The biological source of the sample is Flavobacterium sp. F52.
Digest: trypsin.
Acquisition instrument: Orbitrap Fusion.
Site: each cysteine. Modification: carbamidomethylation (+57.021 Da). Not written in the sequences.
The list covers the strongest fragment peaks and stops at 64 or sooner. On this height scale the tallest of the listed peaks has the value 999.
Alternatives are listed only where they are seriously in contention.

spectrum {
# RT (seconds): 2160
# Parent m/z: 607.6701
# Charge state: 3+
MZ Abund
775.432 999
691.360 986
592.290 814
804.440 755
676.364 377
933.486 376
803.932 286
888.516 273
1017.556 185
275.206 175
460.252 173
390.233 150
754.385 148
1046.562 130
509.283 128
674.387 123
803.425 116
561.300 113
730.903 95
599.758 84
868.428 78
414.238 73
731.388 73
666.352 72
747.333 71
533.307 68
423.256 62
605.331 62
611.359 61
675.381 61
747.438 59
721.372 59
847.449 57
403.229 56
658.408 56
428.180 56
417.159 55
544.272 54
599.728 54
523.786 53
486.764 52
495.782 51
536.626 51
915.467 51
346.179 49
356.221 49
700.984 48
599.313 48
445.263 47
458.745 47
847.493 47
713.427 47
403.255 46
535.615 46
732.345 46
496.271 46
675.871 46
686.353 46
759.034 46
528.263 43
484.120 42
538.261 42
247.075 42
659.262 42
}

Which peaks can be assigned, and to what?
275.21  y(2) +KK
390.23  y(3) +D
592.29  y(5) +SD
691.36  y(6) +V
346.18  y(6)++
804.44  y(7) +I
933.49  y(8) +E
1046.56  y(9) +I
523.79  y(9)++
666.35  y(12)++ +DAV
803.93  y(14)++ +FK
605.33  b(5)
676.36  b(6) +A
775.43  b(7) +V
888.52  b(8) +I
1017.56  b(9) +E
509.28  b(9)++
915.47  y(8)-H2O
747.44  a(7)
417.16  int. VSDD

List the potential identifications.
TIFKDAVIEIVSDDKK
Estimated probability: 0.99
Also possible: none